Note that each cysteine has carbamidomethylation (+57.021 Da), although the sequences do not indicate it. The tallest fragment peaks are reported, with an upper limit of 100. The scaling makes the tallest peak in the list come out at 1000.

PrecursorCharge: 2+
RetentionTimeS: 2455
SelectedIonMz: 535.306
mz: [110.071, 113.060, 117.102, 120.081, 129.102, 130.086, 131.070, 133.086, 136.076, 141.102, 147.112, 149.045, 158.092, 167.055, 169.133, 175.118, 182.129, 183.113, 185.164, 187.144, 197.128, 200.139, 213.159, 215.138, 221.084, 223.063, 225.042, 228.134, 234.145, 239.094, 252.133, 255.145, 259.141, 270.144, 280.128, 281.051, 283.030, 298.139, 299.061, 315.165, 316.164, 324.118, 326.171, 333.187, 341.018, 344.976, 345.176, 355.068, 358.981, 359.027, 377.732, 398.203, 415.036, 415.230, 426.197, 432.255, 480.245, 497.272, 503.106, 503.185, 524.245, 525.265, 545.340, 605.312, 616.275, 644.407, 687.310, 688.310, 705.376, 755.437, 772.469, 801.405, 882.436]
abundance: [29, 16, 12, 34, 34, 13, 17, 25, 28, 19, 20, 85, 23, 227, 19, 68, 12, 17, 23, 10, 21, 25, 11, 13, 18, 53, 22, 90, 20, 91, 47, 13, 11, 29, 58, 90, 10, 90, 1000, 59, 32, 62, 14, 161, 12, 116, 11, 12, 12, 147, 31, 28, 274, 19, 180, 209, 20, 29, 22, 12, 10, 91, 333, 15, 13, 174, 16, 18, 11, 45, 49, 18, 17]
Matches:
- (-17.03)-QSVQVIVGTR 0.99
Molecular formula: C46H80N14O15
Monoisotopic mass: 1068.5928 Da
Share of listed intensity explained: 36%
Cleavages seen: 6 of 9
Peaks accounted for: y5 at 545.340; y4 at 432.255; b4 at 426.197; y6 at 644.407; y3 at 333.187; b5 at 525.265; b3 at 298.139; y1 at 175.118; int SVQ at 315.165; b3-H2O at 280.128; y7 at 772.469; y7-NH3 at 755.437; y3-NH3 at 316.164; y7-H2O++ at 377.732; a3 at 270.144; a5 at 497.272; a4 at 398.203; y1-NH3 at 158.092; y4-NH3 at 415.230; y2-NH3 at 259.141

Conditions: The digest was prepared with trypsin. Note that the data were acquired on Q Exactive with HCD fragmentation.